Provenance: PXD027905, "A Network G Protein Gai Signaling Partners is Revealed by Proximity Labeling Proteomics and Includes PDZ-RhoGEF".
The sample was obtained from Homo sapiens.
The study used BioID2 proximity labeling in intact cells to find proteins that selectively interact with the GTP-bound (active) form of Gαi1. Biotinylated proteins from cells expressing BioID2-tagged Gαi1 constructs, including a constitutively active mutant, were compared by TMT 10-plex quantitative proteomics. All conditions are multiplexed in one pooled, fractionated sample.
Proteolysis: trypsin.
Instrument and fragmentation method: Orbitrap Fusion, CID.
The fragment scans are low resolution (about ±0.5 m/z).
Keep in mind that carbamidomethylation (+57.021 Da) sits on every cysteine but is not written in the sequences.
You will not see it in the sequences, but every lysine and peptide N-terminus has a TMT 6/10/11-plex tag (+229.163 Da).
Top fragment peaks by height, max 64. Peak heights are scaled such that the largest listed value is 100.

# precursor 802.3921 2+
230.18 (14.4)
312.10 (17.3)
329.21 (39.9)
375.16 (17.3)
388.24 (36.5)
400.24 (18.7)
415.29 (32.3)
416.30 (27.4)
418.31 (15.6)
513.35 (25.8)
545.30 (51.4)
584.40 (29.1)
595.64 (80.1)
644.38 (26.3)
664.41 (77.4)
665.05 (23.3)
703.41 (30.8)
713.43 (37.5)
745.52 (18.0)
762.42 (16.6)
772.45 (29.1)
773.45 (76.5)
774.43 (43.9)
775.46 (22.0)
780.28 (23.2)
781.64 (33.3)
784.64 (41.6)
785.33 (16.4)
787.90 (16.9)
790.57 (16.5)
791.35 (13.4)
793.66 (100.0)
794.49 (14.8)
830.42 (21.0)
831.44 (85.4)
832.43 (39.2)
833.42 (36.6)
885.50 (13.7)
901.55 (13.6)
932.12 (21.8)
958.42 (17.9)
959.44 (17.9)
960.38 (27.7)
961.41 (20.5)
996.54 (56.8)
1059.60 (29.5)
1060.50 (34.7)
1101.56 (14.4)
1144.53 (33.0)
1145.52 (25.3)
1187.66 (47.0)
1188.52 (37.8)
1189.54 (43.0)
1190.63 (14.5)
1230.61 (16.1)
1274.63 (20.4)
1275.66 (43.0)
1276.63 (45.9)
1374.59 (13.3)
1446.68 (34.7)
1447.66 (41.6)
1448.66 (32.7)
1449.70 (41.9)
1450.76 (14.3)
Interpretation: GEEVEGAGWMPGR
Match probability: 99%
Calculated monoisotopic mass: 1602.7663 Da | Share of listed intensity explained: 42% | Backbone bonds with an ion: 9 of 12 | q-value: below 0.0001 | Source protein: Protein AHNAK2 (AHNAK2, Q8IVF2) | Residues whose order the peaks leave open: G1-E2, P11-R13
Fragment ions: y3-NH3 312.10, y3 329.21, a2 388.24, b2 416.30, b3 545.30, b4 644.38, y6 703.41, a5 745.52, b5 773.45, y7 774.43, y7 isotope 775.46, precursor-H2O 2+ 793.66, b6 830.42, y8 831.44, y8 isotope 832.43, b7 901.55, b8 958.42, y9 960.38, y9 isotope 961.41, y10 1059.60, b9 1144.53, b9 isotope 1145.52, b10 1275.66